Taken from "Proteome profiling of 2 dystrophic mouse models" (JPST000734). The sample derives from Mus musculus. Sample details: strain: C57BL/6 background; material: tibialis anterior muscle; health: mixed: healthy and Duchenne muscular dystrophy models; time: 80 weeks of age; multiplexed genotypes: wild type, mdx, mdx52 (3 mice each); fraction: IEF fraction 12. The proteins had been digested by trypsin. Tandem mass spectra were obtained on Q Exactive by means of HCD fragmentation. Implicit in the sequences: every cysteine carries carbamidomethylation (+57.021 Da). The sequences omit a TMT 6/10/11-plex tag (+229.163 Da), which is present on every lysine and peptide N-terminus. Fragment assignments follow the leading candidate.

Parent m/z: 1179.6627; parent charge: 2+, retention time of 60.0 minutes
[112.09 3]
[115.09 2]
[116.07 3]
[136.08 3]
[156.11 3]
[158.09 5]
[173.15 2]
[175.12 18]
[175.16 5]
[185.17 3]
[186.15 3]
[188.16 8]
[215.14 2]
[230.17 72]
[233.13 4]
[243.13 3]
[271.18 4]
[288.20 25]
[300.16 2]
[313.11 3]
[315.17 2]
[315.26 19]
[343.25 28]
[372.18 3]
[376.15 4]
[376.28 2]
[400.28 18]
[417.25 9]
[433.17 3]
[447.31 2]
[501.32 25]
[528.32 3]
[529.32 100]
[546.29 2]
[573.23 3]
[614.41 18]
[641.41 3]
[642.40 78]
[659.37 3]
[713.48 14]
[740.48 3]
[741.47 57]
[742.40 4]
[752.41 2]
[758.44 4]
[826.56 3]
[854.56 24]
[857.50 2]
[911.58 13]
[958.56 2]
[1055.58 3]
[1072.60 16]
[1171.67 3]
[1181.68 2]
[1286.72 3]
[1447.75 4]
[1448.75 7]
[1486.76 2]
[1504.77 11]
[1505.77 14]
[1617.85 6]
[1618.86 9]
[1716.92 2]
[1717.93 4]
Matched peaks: 175.12 -> y1, 288.20 -> y2, 417.25 -> y3, 546.29 -> y4, 659.37 -> y5, 758.44 -> y6, 857.50 -> y7, 958.56 -> y8, 1072.60 -> y9, 1447.75 -> y12, 1504.77 -> y13, 1617.85 -> y14, 1716.92 -> y15, 343.25 -> b1, 400.28 -> b2, 529.32 -> b3, 642.40 -> b4, 741.47 -> b5, 854.56 -> b6, 911.58 -> b7, 1286.72 -> b10, 158.09 -> y1-NH3, 271.18 -> y2-NH3, 1055.58 -> y9-NH3, 1486.76 -> y13-H2O, 315.26 -> a1, 501.32 -> a3, 614.41 -> a4, 713.48 -> a5, 826.56 -> a6, 215.14 -> int EL-CO, 243.13 -> int EL, 300.16 -> int GEL, 315.17 -> int NTV, 372.18 -> int LEE, 376.15 -> int PYD, 433.17 -> int GPYD, 112.09 -> immonium R-NH3, 136.08 -> immonium Y, 230.17 -> intact tag, 1505.77 -> y13 isotope, 1618.86 -> y14 isotope, 1717.93 -> y15 isotope
Proposed peptides:
* LGELVLGPYDNTVVLEELR (99%)
Mods: only the fixed ones
Formula: C104[13C]4H177N24[15N]O33
Theoretical neutral mass: 2357.3045 Da
Precursor mass error: +2.7 ppm
Explained intensity: 90%
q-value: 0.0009
Protein's organism: Mus musculus
Measured neutral mass: 2357.311 Da
Residues whose order the peaks leave open: P8-D10